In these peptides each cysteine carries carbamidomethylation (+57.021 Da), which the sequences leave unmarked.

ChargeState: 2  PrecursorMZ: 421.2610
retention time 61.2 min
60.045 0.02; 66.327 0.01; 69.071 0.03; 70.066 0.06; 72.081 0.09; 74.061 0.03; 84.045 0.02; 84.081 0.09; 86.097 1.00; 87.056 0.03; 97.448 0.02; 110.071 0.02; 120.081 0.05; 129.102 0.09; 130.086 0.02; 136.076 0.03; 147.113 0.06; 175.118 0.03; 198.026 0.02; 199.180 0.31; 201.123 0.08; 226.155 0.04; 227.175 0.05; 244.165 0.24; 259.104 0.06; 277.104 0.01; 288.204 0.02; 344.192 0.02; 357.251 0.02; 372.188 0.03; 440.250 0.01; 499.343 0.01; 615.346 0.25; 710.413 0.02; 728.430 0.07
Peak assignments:
86.10 → imm(L/I)
199.18 → a2
615.35 → y6
244.17 → y2
84.08 → imm(K-NH3)
129.10 → y1-H2O
201.12 → LS internal
728.43 → y7
259.10 → SGN internal
147.11 → y1
70.07 → imm(P)
227.18 → b2
226.16 → y2-H2O
372.19 → LSGN internal
87.06 → imm(N)
130.09 → y1-NH3
60.05 → imm(S)
710.41 → y7-H2O
357.25 → y3
Peptide candidates:
* ILSGNLPK: confident, 99%
Modifications: none
Formula: C38H68N10O11
Theoretical neutral mass: 840.5069 Da
Precursor error: +0.6 ppm
Intensity explained: 86%
Bond coverage: 5 of 7
Protein: Vacuolar protein sorting-associated protein 53 homolog (Vps53, Q8CCB4)
Taxon: Mus musculus
Observed mass: 840.507 Da
Residues the ladder does not order: S3-N5

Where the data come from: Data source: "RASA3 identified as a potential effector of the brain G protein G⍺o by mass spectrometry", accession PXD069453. The sample was sourced from Mus musculus. Sample details: material: whole brain lysate immunoprecipitate; treatment: anti-Gαo IP, GTPγS; dose: 100 µM nucleotide; extract: gel plug in-gel tryptic digest. The proteins were cleaved with trypsin. Fragmentation: HCD; instrument: Q Exactive Plus.